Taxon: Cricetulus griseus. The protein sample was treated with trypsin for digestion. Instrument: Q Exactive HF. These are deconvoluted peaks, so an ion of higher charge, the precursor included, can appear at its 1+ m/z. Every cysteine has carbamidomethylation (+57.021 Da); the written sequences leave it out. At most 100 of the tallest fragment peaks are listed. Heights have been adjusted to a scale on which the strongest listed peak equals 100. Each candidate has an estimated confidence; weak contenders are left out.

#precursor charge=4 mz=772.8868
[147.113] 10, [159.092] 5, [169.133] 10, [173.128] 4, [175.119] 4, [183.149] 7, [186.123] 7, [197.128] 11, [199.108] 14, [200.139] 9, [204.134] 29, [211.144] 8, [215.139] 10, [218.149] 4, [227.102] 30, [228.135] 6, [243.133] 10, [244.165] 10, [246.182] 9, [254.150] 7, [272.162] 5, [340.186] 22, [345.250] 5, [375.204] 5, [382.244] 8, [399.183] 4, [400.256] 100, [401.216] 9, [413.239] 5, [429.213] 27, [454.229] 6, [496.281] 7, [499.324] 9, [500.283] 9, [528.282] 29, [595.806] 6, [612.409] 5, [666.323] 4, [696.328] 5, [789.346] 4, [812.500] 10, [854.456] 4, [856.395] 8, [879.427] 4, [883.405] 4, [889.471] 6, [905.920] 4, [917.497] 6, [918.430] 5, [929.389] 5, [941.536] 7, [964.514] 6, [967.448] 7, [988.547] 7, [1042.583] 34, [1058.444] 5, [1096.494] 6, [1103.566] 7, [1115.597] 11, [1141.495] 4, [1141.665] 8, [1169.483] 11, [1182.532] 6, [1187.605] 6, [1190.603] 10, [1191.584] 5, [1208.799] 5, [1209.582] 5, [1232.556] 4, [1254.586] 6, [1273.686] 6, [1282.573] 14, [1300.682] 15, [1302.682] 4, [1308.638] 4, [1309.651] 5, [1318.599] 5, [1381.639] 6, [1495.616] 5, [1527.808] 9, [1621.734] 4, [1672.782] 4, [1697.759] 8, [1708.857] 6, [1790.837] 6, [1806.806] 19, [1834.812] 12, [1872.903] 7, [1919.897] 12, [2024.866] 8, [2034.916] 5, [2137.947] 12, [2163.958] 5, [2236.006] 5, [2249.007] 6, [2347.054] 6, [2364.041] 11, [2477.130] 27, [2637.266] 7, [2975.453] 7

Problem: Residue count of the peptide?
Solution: Number of residues: 30.

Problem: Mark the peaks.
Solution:
147.11 y1
183.15 a2
186.12 y2-H2O
204.13 y2
211.14 b2
254.15 internal PVG
340.19 b3
382.24 y4-H2O
400.26 y4
413.24 internal AEIV
454.23 internal PEIN
499.32 y5
612.41 y6
812.50 y8
854.46 y17 2+
856.40 b8
879.43 y26 3+
905.92 b18 2+
941.54 y9
1042.58 y10
1209.58 y24-NH3 2+
1254.59 a12
1282.57 b12
1381.64 b13
2477.13 b24
2975.45 y29

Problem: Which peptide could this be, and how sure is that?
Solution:
1. IPEINSSDMSAHVTSPSGHVTEAEIVPVGK (99%)